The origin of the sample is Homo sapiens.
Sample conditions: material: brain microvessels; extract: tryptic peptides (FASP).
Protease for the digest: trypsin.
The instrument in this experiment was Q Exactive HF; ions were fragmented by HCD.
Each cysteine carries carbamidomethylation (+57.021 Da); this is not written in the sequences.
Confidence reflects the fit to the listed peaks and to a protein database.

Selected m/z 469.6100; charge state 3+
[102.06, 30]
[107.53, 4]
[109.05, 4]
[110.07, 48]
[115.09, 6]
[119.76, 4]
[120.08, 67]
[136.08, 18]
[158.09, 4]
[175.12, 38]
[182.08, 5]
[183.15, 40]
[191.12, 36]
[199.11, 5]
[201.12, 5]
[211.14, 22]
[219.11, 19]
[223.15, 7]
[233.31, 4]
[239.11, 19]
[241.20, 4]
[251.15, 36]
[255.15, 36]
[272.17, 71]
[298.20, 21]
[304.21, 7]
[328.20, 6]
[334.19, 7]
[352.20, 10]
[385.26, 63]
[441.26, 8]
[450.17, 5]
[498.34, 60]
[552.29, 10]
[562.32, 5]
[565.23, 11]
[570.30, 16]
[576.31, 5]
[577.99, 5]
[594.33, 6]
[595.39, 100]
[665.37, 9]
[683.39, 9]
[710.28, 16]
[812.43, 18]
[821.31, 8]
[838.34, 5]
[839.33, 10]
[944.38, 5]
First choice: AFLHTLEPLIPR (almost certain, 99%)
Mods: none | Elemental formula: C67H107N17O16 | Monoisotopic mass: 1405.8082 Da | Error: +0.0 ppm | Intensity explained: 83% | Bonds covered: 8 of 11 | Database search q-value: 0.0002 | Source protein: Scaffold protein ILK (ILK, Q13418) | Taxon: Homo sapiens
Labelled peaks:
595.39,y5
272.17,y2
120.08,Imm-F
385.26,y3
498.34,y4
110.07,Imm-H
183.15,int(PL-CO)
175.12,y1
191.12,a2
251.15,int(LH)
255.15,y2-NH3
102.06,Imm-E
211.14,int(PL)
298.20,y5^2+
239.11,int(HT)
219.11,b2
812.43,b7
570.30,b5
552.29,b5-H2O
352.20,int(LHT)
665.37,b6-H2O
683.39,b6
223.15,int(LH-CO)
334.19,int(LHT-H2O)
158.09,y1-NH3